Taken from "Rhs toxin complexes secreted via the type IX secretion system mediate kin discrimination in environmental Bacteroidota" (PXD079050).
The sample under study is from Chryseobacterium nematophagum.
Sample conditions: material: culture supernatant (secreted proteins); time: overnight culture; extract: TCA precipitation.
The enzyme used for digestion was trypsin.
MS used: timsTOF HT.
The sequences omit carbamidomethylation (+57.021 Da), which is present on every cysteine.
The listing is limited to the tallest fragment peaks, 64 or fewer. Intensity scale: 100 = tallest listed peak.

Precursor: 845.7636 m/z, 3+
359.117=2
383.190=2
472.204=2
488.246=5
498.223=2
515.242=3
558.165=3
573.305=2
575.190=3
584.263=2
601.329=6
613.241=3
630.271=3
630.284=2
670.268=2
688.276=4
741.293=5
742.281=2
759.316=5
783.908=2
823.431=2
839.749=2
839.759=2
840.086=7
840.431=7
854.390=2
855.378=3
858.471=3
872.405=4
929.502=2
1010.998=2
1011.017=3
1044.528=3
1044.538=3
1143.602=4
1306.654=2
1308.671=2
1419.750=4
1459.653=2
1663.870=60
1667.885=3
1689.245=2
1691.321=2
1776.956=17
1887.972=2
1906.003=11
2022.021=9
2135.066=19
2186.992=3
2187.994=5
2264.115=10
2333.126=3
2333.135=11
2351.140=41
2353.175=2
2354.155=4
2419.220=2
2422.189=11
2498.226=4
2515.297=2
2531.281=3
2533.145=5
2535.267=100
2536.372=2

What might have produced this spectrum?
LASENDEIPFLYVDAEKLPESR, probability 99%

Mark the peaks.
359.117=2 internal-END
383.190=2 b4-H2O
472.204=2 internal-NDEI
488.246=5 y4
498.223=2 b5-NH3
515.242=3 b5
558.165=3 unassigned
573.305=2 unassigned
575.190=3 unassigned
584.263=2 unassigned
601.329=6 y5
613.241=3 b6-NH3
630.271=3 b6
630.284=2 unassigned
670.268=2 unassigned
688.276=4 unassigned
741.293=5 b7-H2O
742.281=2 b7-NH3
759.316=5 b7
783.908=2 y13^2
823.431=2 y14-H2O^2
839.749=2 unassigned
839.759=2 precursor-H2O^3
840.086=7 precursor-NH3^3
840.431=7 unassigned
854.390=2 b8-H2O
855.378=3 b8-NH3
858.471=3 y7
872.405=4 b8
929.502=2 y8
1010.998=2 unassigned
1011.017=3 y17^2
1044.528=3 y9
1044.538=3 unassigned
1143.602=4 y10
1306.654=2 y11
1308.671=2 unassigned
1419.750=4 y12
1459.653=2 unassigned
1663.870=60 y14
1667.885=3 unassigned
1689.245=2 unassigned
1691.321=2 unassigned
1776.956=17 y15
1887.972=2 y16-H2O
1906.003=11 y16
2022.021=9 unassigned
2135.066=19 y18
2186.992=3 unassigned
2187.994=5 unassigned
2264.115=10 y19
2333.126=3 y20-H2O
2333.135=11 unassigned
2351.140=41 y20
2353.175=2 unassigned
2354.155=4 unassigned
2419.220=2 unassigned
2422.189=11 y21
2498.226=4 unassigned
2515.297=2 unassigned
2531.281=3 unassigned
2533.145=5 unassigned
2535.267=100 precursor
2536.372=2 unassigned

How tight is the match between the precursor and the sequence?
The expected m/z is 845.7586, making the error +5.9 ppm.

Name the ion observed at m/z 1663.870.
The peak at m/z 1663.870 is the ion y14, which here means the last 14 residues (PFLYVDAEKLPESR), charge 1+.

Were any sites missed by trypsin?
1 (after K17).